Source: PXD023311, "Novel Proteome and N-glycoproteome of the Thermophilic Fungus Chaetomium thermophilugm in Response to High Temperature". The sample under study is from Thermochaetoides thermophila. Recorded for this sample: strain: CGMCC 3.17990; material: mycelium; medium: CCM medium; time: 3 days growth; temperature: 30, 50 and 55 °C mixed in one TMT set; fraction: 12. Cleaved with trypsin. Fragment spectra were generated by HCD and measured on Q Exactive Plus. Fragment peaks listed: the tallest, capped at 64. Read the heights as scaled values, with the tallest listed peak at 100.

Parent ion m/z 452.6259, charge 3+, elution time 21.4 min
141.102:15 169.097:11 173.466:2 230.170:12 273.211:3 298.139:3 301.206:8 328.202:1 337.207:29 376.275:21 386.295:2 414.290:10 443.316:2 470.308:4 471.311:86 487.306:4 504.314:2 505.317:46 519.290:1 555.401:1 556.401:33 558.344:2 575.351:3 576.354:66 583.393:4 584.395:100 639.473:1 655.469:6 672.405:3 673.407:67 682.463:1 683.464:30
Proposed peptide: (tmt)-ALGIVPAEK(tmt)
Probability correct: 99%
Mods: a TMT 6/10/11-plex tag on the N-terminus and a TMT 6/10/11-plex tag on K9; Elemental formula: C57[13C]8H112N12[15N]2O16; Theoretical neutral mass: 1354.8590 Da; Precursor mass error: -2.3 ppm; Bond coverage: 8 of 8; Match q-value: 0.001; Protein match: Putative 60S ribosomal protein (CTHT_0070250, G0SHJ6); Residues: 51-59; Precursor neutral mass: 1354.856 Da
Fragment matches:
141.10 int. PA-CO
169.10 int. PA
230.17 tag ion
273.21 a(1)+
298.14 int. PAE
301.21 b(1)+
328.20 y(4)-H2O++
337.21 y(4)++
376.28 y(1)+
386.30 a(2)+
414.29 b(2)+
443.32 a(3)+
471.31 b(3)+
487.31 y(2)-H2O+
505.32 y(2)+
556.40 a(4)+
558.34 y(3)-H2O+
576.35 y(3)+
584.40 b(4)+
655.47 a(5)+
673.41 y(4)+
683.46 b(5)+